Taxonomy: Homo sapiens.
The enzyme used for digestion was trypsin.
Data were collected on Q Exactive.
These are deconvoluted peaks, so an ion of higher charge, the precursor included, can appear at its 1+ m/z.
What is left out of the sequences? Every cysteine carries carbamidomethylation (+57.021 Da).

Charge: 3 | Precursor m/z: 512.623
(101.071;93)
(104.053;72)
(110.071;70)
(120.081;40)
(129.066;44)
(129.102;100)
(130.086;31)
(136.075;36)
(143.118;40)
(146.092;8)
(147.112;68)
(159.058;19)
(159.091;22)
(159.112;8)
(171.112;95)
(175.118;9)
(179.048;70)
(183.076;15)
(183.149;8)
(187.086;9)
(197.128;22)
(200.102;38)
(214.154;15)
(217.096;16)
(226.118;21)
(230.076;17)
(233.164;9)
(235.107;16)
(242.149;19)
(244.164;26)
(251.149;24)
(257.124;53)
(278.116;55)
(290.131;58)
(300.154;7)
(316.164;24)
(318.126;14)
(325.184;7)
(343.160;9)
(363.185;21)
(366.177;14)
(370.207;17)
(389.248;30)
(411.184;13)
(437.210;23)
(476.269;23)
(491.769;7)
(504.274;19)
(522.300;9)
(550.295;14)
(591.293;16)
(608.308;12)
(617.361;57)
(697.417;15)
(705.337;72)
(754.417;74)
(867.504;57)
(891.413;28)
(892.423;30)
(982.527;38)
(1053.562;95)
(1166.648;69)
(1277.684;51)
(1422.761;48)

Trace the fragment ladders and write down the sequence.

The precursor at m/z 512.623 with charge 3+ has a neutral mass of 1534.847 Da.

Here is the y series, read from the C-terminus and starting from water plus a proton (19.018):
y1 147.112: +128.094 = K
y3 389.248: +242.136 = perhaps E + L/I, or K + N (order unknown)
y4 504.274: +115.026 = D
y5 617.361: +113.087 = L/I
y6 754.417: +137.056 = H
y7 867.504: +113.087 = L/I
y8 982.527: +115.023 = D
y9 1053.562: +71.035 = A
y10 1166.648: +113.086 = L/I
y ion 1422.761: +256.113 = a mass that would fit Q + Q
From the last y ion to the intact peptide (MH+): 113.09 = L/I

b series read N-terminus first; origin at a proton (1.007):
b2 171.112: +170.105 = perhaps A + V, or G + L/I (order unknown)
b3 242.149: +71.037 = A
b4 370.207: +128.058 = Q

The complement of y 1422.761 lies 57.01 from b 171.112: G

The steps fix LGAQLADLHLD<gap 242.136>K, where a mass stands for residues that they leave open. Each L may be isoleucine.

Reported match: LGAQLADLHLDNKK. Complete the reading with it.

242.136: NK, 242.138 by calculation
Its calculated mass is 1534.847 Da, and the precursor gives 1534.847.

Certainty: 99%
Interpreted peaks: y1 at 147.112; y3 at 389.248; y4 at 504.274; y5 at 617.361; y6 at 754.417; y7 at 867.504; y8 at 982.527; y8(2+) at 491.769; y9 at 1053.562; y10 at 1166.648; y13 at 1422.761; b2 at 171.112; b3 at 242.149; b4 at 370.207; y1-H2O at 129.102; y1-NH3 at 130.086; y11-NH3 at 1277.684; a2 at 143.118; a3 at 214.154; internal GA at 129.066; internal AQ at 200.102; internal DN at 230.076; internal LH at 251.149; internal GAQ at 257.124; internal LAD at 300.154; internal LDN at 343.160; internal DLH at 366.177; internal ADLH at 437.210; Q immonium at 101.071; H immonium at 110.071